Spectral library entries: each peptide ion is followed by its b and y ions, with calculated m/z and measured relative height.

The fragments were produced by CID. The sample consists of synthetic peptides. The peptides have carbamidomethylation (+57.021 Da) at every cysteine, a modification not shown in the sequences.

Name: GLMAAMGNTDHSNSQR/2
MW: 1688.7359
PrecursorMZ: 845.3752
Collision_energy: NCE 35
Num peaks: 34
302.153 40 b3
303.178 65 y2
373.190 55 b4
390.210 95 y3
444.228 161 b5
504.252 157 y4
529.734 16 y9++
550.237 212 b11++
558.245 94 y10++
575.268 107 b6
591.284 380 y5
623.765 231 y11++
632.289 50 b7
650.774 88 b13++
659.284 312 y12++
694.802 458 y13++
728.343 738 y6
746.332 92 b8
758.319 60 b15++
760.322 330 y14++
816.865 272 y15++
944.418 240 y8
962.407 78 b10
1058.461 273 y9
1099.466 329 b11
1115.482 999 y10
1186.498 109 b12
1246.523 511 y11
1300.541 149 b13
1317.560 258 y12
1387.573 27 b14
1388.597 60 y13
1515.631 65 b15
1519.638 18 y14

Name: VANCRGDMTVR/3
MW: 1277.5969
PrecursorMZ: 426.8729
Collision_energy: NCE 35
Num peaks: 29
171.113 74 b2
175.119 6 y1
188.121 1 y3++
253.641 3 y4++
274.187 13 y2
285.156 7 b3
301.147 9 b5++
311.155 2 y5++
329.658 4 b6++
339.666 3 y6++
375.235 23 y3
387.172 35 b7++
417.716 31 y7++
445.186 5 b4
452.692 5 b8++
497.731 43 y8++
503.216 8 b9++
506.276 44 y4
554.753 999 y9++
590.271 457 y10++
601.287 3 b5
621.302 4 y5
658.309 1 b6
678.324 7 y6
773.336 3 b7
834.425 1 y7
904.376 1 b8
994.456 1 y8
1005.424 1 b9

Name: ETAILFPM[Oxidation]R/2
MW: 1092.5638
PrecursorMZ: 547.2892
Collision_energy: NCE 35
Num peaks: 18
175.119 20 y1
231.098 19 b2
283.641 3 y4++
302.135 80 b3
322.154 6 y2
340.183 7 y5++
415.219 200 b4
419.207 679 y3
432.244 35 y7++
528.303 340 b5
566.276 999 y4
675.371 134 b6
679.360 701 y5
772.424 3 b7
792.444 97 y6
863.481 67 y7
919.459 8 b8
964.528 1 y8

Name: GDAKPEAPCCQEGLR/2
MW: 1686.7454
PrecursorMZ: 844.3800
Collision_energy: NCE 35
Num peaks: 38
244.093 1 b3
288.203 3 y2
335.164 1 b7++
345.224 15 y3
372.188 9 b4
463.705 1 b9++
469.241 7 b5
474.267 5 y4
510.223 10 y8++
543.721 2 b10++
545.742 16 y9++
598.283 32 b6
602.326 6 y5
607.750 3 b11++
610.263 3 y10++
658.790 300 y11++
669.320 88 b7
672.271 4 b12++
700.782 2 b13++
722.837 72 y12++
757.324 4 b14++
758.356 999 y13++
762.356 15 y6
766.373 4 b8
815.869 3 y14++
922.387 6 y7
926.404 4 b9
1019.440 300 y8
1086.434 4 b10
1090.477 115 y9
1214.493 4 b11
1219.519 17 y10
1316.572 670 y11
1343.536 18 b12
1400.557 1 b13
1444.667 1 y12
1513.641 12 b14
1515.704 2 y13